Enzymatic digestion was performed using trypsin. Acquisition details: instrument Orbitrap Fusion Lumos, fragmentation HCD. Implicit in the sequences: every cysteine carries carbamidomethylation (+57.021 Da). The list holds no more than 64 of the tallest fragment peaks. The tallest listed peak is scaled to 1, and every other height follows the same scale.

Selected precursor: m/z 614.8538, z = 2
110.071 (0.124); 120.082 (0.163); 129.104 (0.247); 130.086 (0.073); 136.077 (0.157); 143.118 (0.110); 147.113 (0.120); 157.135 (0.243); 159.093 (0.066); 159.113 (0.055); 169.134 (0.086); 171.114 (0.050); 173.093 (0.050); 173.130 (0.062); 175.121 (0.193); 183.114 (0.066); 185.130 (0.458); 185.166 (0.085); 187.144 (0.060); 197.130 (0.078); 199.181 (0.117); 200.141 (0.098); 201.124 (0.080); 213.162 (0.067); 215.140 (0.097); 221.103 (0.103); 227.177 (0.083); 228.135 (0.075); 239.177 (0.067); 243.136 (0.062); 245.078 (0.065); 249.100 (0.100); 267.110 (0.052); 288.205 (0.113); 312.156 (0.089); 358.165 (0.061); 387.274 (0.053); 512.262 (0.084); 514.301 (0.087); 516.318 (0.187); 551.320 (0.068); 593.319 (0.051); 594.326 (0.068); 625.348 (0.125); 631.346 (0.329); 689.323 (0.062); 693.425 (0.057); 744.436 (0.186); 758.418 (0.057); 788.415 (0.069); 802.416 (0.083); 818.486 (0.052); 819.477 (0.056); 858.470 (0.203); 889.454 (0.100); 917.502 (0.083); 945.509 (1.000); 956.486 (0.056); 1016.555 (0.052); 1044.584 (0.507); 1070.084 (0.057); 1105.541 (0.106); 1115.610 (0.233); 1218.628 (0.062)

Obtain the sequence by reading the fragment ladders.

From precursor m/z 614.8538 and charge 2+, the neutral mass comes to 1227.693 Da.

y series | from C-terminus | start H2O + H+ (19.018):
y1 175.121: +156.103 = R
y2 288.205: +113.084 = L/I
y3 387.274: +99.069 = V
y4 516.318: +129.044 = E
y5 631.346: +115.028 = D
y6 744.436: +113.090 = L/I
y7 858.470: +114.034 = N
y8 945.509: +87.039 = S
y9 1044.584: +99.075 = V
y10 1115.610: +71.026 = A
The last y ion falls 113.09 short of MH+, which corresponds to L/I

The match is the peptide IAVSNIDEVIR. Its calculated mass is 1227.682 Da. The masses do not tell L from I, so that choice is not read from the ladders.

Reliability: 99%
Fragment ions:
internal AV-CO: 143.12
a2: 157.14
internal AV: 171.11
y1: 175.12
b2: 185.13
internal VI-CO: 185.17
internal NI-CO: 200.14
internal VI: 213.16
internal NI: 228.14
internal DE: 245.08
y2: 288.21
internal IDE: 358.17
y3: 387.27
y4: 516.32
y5: 631.35
y6: 744.44
y7: 858.47
y8: 945.51
y9: 1044.58
y10: 1115.61